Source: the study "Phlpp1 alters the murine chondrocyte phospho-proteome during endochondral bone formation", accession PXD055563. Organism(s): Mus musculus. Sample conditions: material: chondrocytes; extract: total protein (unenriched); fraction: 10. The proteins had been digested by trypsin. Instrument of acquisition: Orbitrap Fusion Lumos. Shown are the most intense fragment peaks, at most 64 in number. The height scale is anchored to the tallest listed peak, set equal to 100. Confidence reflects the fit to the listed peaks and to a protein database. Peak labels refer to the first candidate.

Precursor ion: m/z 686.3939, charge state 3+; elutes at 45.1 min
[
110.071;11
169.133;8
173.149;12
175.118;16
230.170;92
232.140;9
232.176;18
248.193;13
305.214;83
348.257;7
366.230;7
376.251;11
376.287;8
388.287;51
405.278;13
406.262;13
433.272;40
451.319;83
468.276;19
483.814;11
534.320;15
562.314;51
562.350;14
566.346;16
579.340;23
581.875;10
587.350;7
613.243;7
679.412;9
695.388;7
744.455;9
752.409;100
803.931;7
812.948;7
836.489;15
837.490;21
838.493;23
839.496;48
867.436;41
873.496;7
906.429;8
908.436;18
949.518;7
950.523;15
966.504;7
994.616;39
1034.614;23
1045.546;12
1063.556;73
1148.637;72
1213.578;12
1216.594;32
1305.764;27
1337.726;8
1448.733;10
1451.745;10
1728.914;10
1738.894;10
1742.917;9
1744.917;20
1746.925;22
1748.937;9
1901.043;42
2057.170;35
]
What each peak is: {"y(4)": 752.409, "y(1)": 451.319, "whole tag": 305.214, "y(7)": 1063.556, "b(2)": 562.314, "y(5)": 867.436, "b(1)": 433.272, "b(3)": 994.616, "precursor": 2057.170, "b(6)": 1305.764, "y(2)": 566.346, "a(2)": 534.320, "a(1)": 405.278, "y(7)-18": 1045.546, "K[TMTpro]PVN[Deamidated] internal": 744.455, "b(9)^2+": 803.931, "y(6)": 966.504, "y(3)": 695.388, "PVN[Deamidated]GED internal": 613.243, "y(9)^2+": 812.948}
Ranking: {"[TMTpro]-QEK[TMTpro]PVN[Deamidated]GEDK[TMTpro]": "99%"}
Modified residues: a TMTpro tag on the N-terminus, a TMTpro tag on K3, deamidation on N6 and a TMTpro tag on K10
Chemical formula: C71[13C]21H152N16[15N]6O29
Calculated monoisotopic mass: 2056.1622 Da
Bonds covered: 9 of 9
From protein: Protein LSM14 homolog A (Lsm14a, Q8K2F8)
Neutral mass: 2056.160 Da
Residues whose order the peaks leave open: none